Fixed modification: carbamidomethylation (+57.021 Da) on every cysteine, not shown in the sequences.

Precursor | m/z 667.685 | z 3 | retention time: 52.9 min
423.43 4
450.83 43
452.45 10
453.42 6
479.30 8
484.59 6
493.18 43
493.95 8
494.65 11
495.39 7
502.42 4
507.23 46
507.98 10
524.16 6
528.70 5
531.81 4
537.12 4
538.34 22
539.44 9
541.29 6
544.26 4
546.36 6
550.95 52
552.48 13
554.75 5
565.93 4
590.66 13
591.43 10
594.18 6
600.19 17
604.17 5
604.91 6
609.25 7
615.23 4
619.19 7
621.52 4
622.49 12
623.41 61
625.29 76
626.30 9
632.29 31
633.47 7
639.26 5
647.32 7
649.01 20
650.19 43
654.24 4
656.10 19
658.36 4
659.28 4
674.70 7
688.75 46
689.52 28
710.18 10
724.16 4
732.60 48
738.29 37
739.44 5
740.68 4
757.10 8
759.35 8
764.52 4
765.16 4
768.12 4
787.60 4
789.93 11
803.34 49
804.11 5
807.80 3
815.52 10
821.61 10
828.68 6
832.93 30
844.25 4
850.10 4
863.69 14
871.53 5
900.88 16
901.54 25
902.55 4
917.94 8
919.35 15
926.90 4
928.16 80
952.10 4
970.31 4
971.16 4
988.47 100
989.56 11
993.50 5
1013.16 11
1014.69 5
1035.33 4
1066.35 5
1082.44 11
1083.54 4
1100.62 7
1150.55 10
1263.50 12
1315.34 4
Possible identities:
  DLIHPINPLSYLSDFEK | secure
Modified residues: none
Elemental formula: C93H141N21O28
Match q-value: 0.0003
Neutral mass: 2000.033 Da
Ions assigned:
538.34,y4+
625.29,y5+
738.29,y6+
901.54,y7+
988.47,y8+
494.65,y8++
600.19,y10++
479.30,b4+
803.34,b7+
450.83,b8++
507.23,b9++
1100.62,b10+
550.95,b10++
632.29,b11++
688.75,b12++
732.60,b13++
789.93,b14++
863.69,b15++
928.16,b16++
821.61,y14-H2O++
919.35,b16-H2O++ or b16-NH3++
539.44,y4+ iso1
626.30,y5+ iso1
739.44,y6+ iso1
902.55,y7+ iso1
989.56,y8+ iso1

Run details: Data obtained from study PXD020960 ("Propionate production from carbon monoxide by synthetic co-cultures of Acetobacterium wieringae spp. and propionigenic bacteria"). Organisms in this study: Acetobacterium wieringae and Anaerotignum neopropionicum DSM 3847. Conditions of this sample: strain: Acetobacterium wieringae strain JM + Anaerotignum neopropionicum DSM 3847; material: cell pellet; treatment: carbon monoxide with 20 mM acetate; medium: basal medium with 1 mM formate, 0.1 g/L yeast extract, 20 mM acetate, CO/N2/CO2 (50:30:20) headspace; time: day 4; extract: SDS lysate, in-gel trypsin digest; fraction: gel slice 1. Protease: trypsin. Instrument = LTQ Orbitrap; fragmentation = CID. Low-resolution MS/MS; allow 0.5 m/z on fragment masses.